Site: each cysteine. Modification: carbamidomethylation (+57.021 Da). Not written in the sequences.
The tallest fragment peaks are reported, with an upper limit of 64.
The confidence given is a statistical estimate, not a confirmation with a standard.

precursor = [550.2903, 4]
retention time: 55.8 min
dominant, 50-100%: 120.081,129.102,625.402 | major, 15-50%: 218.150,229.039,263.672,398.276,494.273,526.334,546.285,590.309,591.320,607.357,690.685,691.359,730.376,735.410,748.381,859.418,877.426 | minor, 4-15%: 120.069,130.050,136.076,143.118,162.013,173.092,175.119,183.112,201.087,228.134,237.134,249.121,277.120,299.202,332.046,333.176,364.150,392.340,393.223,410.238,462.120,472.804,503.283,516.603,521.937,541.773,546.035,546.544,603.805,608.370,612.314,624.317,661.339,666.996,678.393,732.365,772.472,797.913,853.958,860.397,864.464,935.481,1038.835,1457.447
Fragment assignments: 175.119 -> y1 +R | 393.223 -> y3 +AF | 494.273 -> y4 +T | 607.357 -> y5 +L | 678.393 -> y6 +A | 735.410 -> y7 +G | 864.464 -> y8 +E | 853.958 -> y15++ | 935.481 -> y16++ +Y | 666.996 -> y17+++ +E | 690.685 -> y18+++ +A | 546.285 -> b9++ | 603.805 -> b10++ +D | 732.365 -> b12++ +KE | 183.112 -> b2-NH3 | 546.035 -> precursor-NH3++++ | 364.150 -> internal-AEY | 120.081 -> imm. F | 136.076 -> imm. Y
Suggested sequence: KAEYLCRIGDKEGALTAFR (0.99)
Mods: only the fixed ones; Precursor error: +0.3 ppm; Intensity explained: 36%; Backbone bonds with an ion: 13 of 18; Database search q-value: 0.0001; Protein match: 26S proteasome non-ATPase regulatory subunit 6 (PSMD6, Q15008); Protein positions: 107-125; Observed mass: 2197.132 Da; Order taken from the database: L5-G9, A17-F18
Probably mixed in: KAVVQVFEGTSGIDAK, 3+, precursor 550.30. Ions: 218.150 -> y2 | 333.176 -> y3 | 398.276 -> b4 | 503.283 -> y5 | 526.334 -> b5 | 590.309 -> y6 | 625.402 -> b6 | 691.359 -> y7 | 748.381 -> y8 | 772.472 -> b7 | 877.426 -> y9

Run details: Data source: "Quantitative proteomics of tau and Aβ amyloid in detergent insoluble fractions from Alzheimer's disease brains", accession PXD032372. The biological source of the sample is Homo sapiens. Sample conditions: material: frontal cortex; clinical group: Alzheimer's disease. Proteolytic enzyme: Lys-N. These are HCD spectra acquired on Orbitrap Eclipse.